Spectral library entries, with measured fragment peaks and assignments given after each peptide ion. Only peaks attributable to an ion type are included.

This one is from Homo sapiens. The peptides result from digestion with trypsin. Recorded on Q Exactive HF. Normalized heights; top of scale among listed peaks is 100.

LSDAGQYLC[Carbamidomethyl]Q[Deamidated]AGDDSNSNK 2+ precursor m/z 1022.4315
129.066 9 AG internal
129.102 33 y1-H2O
136.076 12 immonium Y
159.076 9 DA-CO internal
173.129 11 a2
186.087 25 GQ internal
187.071 24 DA internal
244.093 9 DAG internal
257.124 34 AGQ internal
261.155 12 y2
274.104 12 SDA internal
277.154 12 YL internal
298.140 28 b3-H2O
316.150 40 b3
331.124 12 SDAG internal
348.188 13 y3
359.193 9 a4
387.187 12 b4
462.232 24 y4
549.262 35 y5
664.290 31 y6
836.338 89 y8
907.378 51 y9
1018.405 24 y10-H2O
1179.430 10 y11-NH3
1196.447 100 y11
1309.531 63 y12
1472.596 32 y13
1657.675 26 y15
P(correct): 99%

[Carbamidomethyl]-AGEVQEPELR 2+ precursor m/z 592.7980
129.066 3 b1
158.092 34 a2
159.077 5 GE-CO internal
169.060 4 GE-H2O internal
175.119 25 y1
186.087 75 b2
187.071 7 GE internal
199.108 1 EP-CO internal
201.123 8 EV-CO internal
211.108 3 EV-H2O internal
227.103 6 EP internal
228.134 9 VQ internal
229.119 3 EV internal
240.098 1 QE-H2O internal
258.108 8 QE internal
271.176 4 y2-NH3
286.139 5 GEV internal
287.135 7 a3
288.203 40 y2
315.130 70 b3
339.166 3 EVQ-H2O internal
340.186 4 PEL internal
357.176 3 EVQ internal
377.198 5 y6-H2O++
386.203 6 y6++
396.188 1 b4-H2O
414.198 14 b4
417.246 3 y3
497.271 17 y4-NH3
514.298 100 y4
542.258 1 b5
625.331 8 y5-H2O
643.340 42 y5
671.300 1 b6
753.388 13 y6-H2O
754.374 25 y6-NH3
771.399 84 y6
853.437 1 y7-NH3
870.467 61 y7
981.498 4 y8-H2O
999.509 34 y8
1039.510 4 y9-NH3
1056.532 39 y9
P(correct): 90%